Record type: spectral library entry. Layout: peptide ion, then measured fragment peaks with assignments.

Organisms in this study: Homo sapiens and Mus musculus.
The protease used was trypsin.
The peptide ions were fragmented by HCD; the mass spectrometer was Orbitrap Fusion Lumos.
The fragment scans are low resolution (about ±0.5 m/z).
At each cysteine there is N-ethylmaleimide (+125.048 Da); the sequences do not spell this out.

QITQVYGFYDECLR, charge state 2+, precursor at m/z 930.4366
Mz = 175.14 intensity = 103 annotation = y1
Mz = 196.17 intensity = 148
Mz = 197.17 intensity = 182
Mz = 212.14 intensity = 80
Mz = 214.15 intensity = 374 annotation = a2
Mz = 215.13 intensity = 73
Mz = 224.13 intensity = 75 annotation = b2-H2O
Mz = 230.14 intensity = 255
Mz = 231.01 intensity = 71
Mz = 242.17 intensity = 192 annotation = b2
Mz = 253.15 intensity = 90
Mz = 325.23 intensity = 143 annotation = b3-H2O
Mz = 326.17 intensity = 159 annotation = b3-NH3
Mz = 343.20 intensity = 127 annotation = b3
Mz = 436.25 intensity = 101
Mz = 453.24 intensity = 150 annotation = b4-H2O
Mz = 454.21 intensity = 156 annotation = b4-NH3
Mz = 471.26 intensity = 96 annotation = b4
Mz = 552.36 intensity = 68 annotation = b5-H2O
Mz = 553.31 intensity = 145 annotation = b5-NH3
Mz = 645.32 intensity = 250 annotation = y4
Mz = 646.47 intensity = 71 annotation = y4 13C
Mz = 760.33 intensity = 78 annotation = y5
Mz = 912.67 intensity = 71
Mz = 921.60 intensity = 315 annotation = p-H2O²⁺
Mz = 923.43 intensity = 163 annotation = y6
Mz = 924.48 intensity = 64 annotation = y6 13C
Mz = 994.75 intensity = 73
Mz = 1070.49 intensity = 169 annotation = y7
Mz = 1106.60 intensity = 74
Mz = 1127.48 intensity = 625 annotation = y8
Mz = 1128.53 intensity = 250 annotation = y8 13C
Mz = 1290.60 intensity = 1000 annotation = y9
Mz = 1291.60 intensity = 543 annotation = y9 13C
Mz = 1389.64 intensity = 353 annotation = y10
Mz = 1390.66 intensity = 161 annotation = y10 13C
Mz = 1517.61 intensity = 114 annotation = y11
Mz = 1518.72 intensity = 86 annotation = y11 13C
Mz = 1618.75 intensity = 396 annotation = y12
Mz = 1619.75 intensity = 213 annotation = y12 13C
How sure: very high, 99%

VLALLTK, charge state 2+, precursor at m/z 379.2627
Mz = 86.22 intensity = 563 annotation = imm(L/I)
Mz = 86.93 intensity = 63
Mz = 110.03 intensity = 72
Mz = 112.16 intensity = 41
Mz = 120.08 intensity = 54
Mz = 129.10 intensity = 145 annotation = y1-H2O
Mz = 130.13 intensity = 66
Mz = 136.22 intensity = 43
Mz = 147.10 intensity = 179 annotation = y1
Mz = 157.16 intensity = 119
Mz = 169.19 intensity = 101
Mz = 185.17 intensity = 1000 annotation = a2
Mz = 186.16 intensity = 81
Mz = 187.10 intensity = 58
Mz = 197.15 intensity = 44
Mz = 199.17 intensity = 61
Mz = 212.04 intensity = 44
Mz = 213.19 intensity = 297 annotation = b2
Mz = 215.19 intensity = 83
Mz = 227.20 intensity = 73
Mz = 230.15 intensity = 129 annotation = y2-H2O
Mz = 248.18 intensity = 476 annotation = y2
Mz = 249.26 intensity = 68
Mz = 253.20 intensity = 77
Mz = 298.17 intensity = 250
Mz = 299.23 intensity = 40
Mz = 310.23 intensity = 55
Mz = 328.22 intensity = 57
Mz = 343.21 intensity = 43 annotation = y3-H2O
Mz = 355.26 intensity = 45
Mz = 361.25 intensity = 262 annotation = y3
Mz = 399.27 intensity = 104
Mz = 400.21 intensity = 39
Mz = 411.31 intensity = 49
Mz = 474.34 intensity = 158 annotation = y4
Mz = 527.43 intensity = 56 annotation = y5-H2O
Mz = 545.39 intensity = 549 annotation = y5
Mz = 546.38 intensity = 121 annotation = y5 13C
Mz = 658.45 intensity = 256 annotation = y6
Mz = 659.35 intensity = 50 annotation = y6 13C
How sure: very high, 99%

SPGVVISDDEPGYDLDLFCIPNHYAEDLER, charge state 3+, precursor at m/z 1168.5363
Mz = 155.12 intensity = 91
Mz = 175.14 intensity = 94 annotation = y1
Mz = 185.09 intensity = 107 annotation = b2
Mz = 242.15 intensity = 317 annotation = b3
Mz = 254.14 intensity = 96
Mz = 313.22 intensity = 319 annotation = a4
Mz = 341.21 intensity = 420 annotation = b4
Mz = 353.28 intensity = 100
Mz = 412.34 intensity = 125 annotation = a5
Mz = 417.25 intensity = 167 annotation = y3
Mz = 422.21 intensity = 101 annotation = b5-H2O
Mz = 433.20 intensity = 184
Mz = 440.29 intensity = 299 annotation = b5
Mz = 553.34 intensity = 160 annotation = b6
Mz = 622.48 intensity = 149 annotation = y10²⁺
Mz = 661.27 intensity = 241 annotation = y5
Mz = 662.26 intensity = 96 annotation = y5 13C
Mz = 732.37 intensity = 117 annotation = y6
Mz = 895.42 intensity = 157 annotation = y7
Mz = 999.53 intensity = 156 annotation = b10
Mz = 1032.56 intensity = 108 annotation = y8
Mz = 1243.58 intensity = 1000 annotation = y10
Mz = 1244.61 intensity = 604 annotation = y10 13C
Mz = 1245.58 intensity = 109
Mz = 1253.34 intensity = 515 annotation = y20²⁺
Mz = 1254.22 intensity = 221
Mz = 1317.79 intensity = 96 annotation = y21²⁺
Mz = 1356.65 intensity = 119 annotation = y11
Mz = 1375.37 intensity = 105 annotation = y22²⁺
Mz = 1432.85 intensity = 113 annotation = y23²⁺
Mz = 1476.38 intensity = 225 annotation = y24²⁺
Mz = 1477.22 intensity = 109
Mz = 1532.89 intensity = 161 annotation = y25²⁺
Mz = 1533.64 intensity = 113
Mz = 1582.40 intensity = 125 annotation = y26²⁺
Mz = 1583.26 intensity = 109
Mz = 1584.74 intensity = 161 annotation = y12
Mz = 1585.69 intensity = 113 annotation = y12 13C
Mz = 1731.83 intensity = 109 annotation = y13
Mz = 1844.89 intensity = 85 annotation = y14
How sure: very high, 99%

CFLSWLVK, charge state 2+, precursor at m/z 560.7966
Mz = 110.02 intensity = 140
Mz = 120.10 intensity = 339 annotation = imm(F)
Mz = 128.03 intensity = 392
Mz = 130.08 intensity = 267 annotation = y1-NH3
Mz = 147.04 intensity = 425 annotation = y1
Mz = 159.06 intensity = 203 annotation = imm(W)
Mz = 185.27 intensity = 198
Mz = 217.18 intensity = 202
Mz = 225.16 intensity = 162
Mz = 227.06 intensity = 155
Mz = 243.09 intensity = 160
Mz = 246.11 intensity = 204 annotation = y2
Mz = 274.28 intensity = 206
Mz = 275.29 intensity = 177
Mz = 303.11 intensity = 1000
Mz = 304.12 intensity = 335
Mz = 330.92 intensity = 212
Mz = 332.32 intensity = 280
Mz = 348.09 intensity = 369 annotation = a2
Mz = 359.29 intensity = 140 annotation = y3
Mz = 360.19 intensity = 145
Mz = 376.19 intensity = 337 annotation = b2
Mz = 377.13 intensity = 262
Mz = 444.19 intensity = 193
Mz = 459.21 intensity = 177
Mz = 461.11 intensity = 152 annotation = a3
Mz = 531.14 intensity = 152
Mz = 543.35 intensity = 140
Mz = 545.45 intensity = 309 annotation = y4
Mz = 632.31 intensity = 829 annotation = y5
Mz = 633.29 intensity = 487
Mz = 671.17 intensity = 240
Mz = 699.57 intensity = 153
Mz = 718.23 intensity = 259
Mz = 745.50 intensity = 891 annotation = y6
Mz = 746.35 intensity = 209 annotation = y6 13C
Mz = 891.53 intensity = 198
Mz = 962.38 intensity = 285
Mz = 1075.57 intensity = 193
Mz = 1076.36 intensity = 217
How sure: very high, 99%